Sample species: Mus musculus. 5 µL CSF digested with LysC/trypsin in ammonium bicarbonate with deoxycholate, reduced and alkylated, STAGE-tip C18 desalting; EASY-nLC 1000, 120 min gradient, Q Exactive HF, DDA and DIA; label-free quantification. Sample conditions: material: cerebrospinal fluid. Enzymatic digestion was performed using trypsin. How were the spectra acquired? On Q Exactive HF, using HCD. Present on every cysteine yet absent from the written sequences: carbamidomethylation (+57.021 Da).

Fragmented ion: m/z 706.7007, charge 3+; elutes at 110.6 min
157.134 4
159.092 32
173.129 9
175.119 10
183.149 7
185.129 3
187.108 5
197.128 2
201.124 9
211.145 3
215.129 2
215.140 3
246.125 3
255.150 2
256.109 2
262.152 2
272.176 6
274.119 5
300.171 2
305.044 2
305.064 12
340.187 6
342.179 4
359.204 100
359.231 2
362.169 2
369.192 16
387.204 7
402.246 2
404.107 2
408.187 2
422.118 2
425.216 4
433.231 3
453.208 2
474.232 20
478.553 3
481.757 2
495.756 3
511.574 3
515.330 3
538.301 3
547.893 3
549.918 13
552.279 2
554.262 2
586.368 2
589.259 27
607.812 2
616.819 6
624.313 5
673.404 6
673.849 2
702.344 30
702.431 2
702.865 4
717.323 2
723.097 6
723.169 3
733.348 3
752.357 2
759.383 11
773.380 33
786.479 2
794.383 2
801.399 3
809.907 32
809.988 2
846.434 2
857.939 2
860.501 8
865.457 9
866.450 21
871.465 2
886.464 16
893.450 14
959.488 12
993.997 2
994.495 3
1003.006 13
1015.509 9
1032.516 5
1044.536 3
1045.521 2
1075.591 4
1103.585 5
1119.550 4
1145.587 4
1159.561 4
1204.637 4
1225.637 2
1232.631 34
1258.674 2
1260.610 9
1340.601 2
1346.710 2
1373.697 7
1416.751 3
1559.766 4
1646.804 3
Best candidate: unidentified
Measured neutral mass: 2117.080 Da